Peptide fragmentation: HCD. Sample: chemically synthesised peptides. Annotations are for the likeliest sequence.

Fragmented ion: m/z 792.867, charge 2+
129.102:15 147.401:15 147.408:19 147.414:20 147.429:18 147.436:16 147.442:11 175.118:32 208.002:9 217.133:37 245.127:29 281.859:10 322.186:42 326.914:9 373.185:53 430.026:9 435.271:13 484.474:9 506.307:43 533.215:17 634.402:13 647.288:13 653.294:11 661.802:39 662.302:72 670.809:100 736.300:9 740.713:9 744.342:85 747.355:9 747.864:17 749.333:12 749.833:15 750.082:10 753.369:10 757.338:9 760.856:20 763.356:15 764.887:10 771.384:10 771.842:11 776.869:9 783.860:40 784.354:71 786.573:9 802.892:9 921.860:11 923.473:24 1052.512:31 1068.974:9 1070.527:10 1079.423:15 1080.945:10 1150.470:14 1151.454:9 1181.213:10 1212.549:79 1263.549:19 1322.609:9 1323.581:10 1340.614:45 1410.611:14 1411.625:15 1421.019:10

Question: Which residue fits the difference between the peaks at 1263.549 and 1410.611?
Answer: Spacing 147.062 -> phenylalanine (F), residue mass 147.068.

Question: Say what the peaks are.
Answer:
mz,ion
175.118,y1
217.133,a2
245.127,b2
322.186,y2
373.185,b3
435.271,y3
506.307,y4
533.215,b4
634.402,y5
661.802,y10-H2O++
662.302,y10-NH3++
670.809,y10++
744.342,y11++
783.860,parent-H2O++
784.354,parent-NH3++
923.473,y7
1052.512,y8
1079.423,b8
1150.470,b9
1212.549,y9
1263.549,b10
1322.609,y10-H2O
1323.581,y10-NH3
1340.614,y10
1410.611,b11
1411.625,b11 isotope

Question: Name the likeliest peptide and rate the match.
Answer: PFQC[Carbamidomethyl]EEC[Carbamidomethyl]KALFR
Estimated probability: 0.99